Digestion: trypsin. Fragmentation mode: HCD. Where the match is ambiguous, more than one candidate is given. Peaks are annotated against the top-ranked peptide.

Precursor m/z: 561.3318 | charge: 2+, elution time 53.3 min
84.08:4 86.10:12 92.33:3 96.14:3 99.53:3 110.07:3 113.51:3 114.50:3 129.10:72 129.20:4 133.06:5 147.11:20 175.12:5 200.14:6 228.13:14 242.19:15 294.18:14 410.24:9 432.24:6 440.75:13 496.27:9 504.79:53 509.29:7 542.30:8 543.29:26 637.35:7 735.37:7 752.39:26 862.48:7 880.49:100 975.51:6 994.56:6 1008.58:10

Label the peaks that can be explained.
K-NH3 immonium (84.08), L/I immonium (86.10), y1-H2O (129.10), y1 (147.11), b2 (242.19), y2 (294.18), y7++ (440.75), y8-NH3++ (496.27), y8++ (504.79), y5 (637.35), y6-NH3 (735.37), y6 (752.39), y7-H2O (862.48), y7 (880.49), y8 (1008.58)

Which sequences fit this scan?
IKKDETLFK (confidence 99%)

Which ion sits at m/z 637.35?
The ion y5 accounts for m/z 637.35: the last 5 residues (ETLFK), charge 1+.